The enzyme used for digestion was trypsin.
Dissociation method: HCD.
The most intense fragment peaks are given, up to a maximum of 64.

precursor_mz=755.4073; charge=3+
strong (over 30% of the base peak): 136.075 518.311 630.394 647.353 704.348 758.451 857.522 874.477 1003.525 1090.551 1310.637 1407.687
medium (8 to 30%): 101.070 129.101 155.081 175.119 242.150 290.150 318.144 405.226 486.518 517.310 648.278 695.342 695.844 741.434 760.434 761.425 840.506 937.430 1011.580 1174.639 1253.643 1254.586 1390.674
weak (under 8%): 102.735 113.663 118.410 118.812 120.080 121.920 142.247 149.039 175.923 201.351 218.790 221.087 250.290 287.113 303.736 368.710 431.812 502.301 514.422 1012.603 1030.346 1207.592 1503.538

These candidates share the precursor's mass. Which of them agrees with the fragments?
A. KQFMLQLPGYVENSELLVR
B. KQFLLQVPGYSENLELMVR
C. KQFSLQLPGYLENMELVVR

B - KQFLLQVPGYSENLELMVR. Matched b and y ions by option: 1 for A, 15 for B and 1 for C.

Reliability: 0.99
Explained peaks: 175.12 y1+, 405.23 y3+, 518.31 y4+, 647.35 y5+, 760.43 y6+, 874.48 y7+, 1003.53 y8+, 1090.55 y9+, 1310.64 y11+, 1407.69 y12+, 704.35 y12++, 517.31 b4+, 630.39 b5+, 758.45 b6+, 857.52 b7+, 1390.67 y12-NH3+, 695.34 y12-H2O++, 120.08 b2-H2O++, 741.43 b6-NH3+, 155.08 int PG, 242.15 int LQ, 318.14 int PGY, 502.30 int QFLL, 101.07 immonium Q, 136.08 immonium Y, 695.84 y12-H2O++ isotope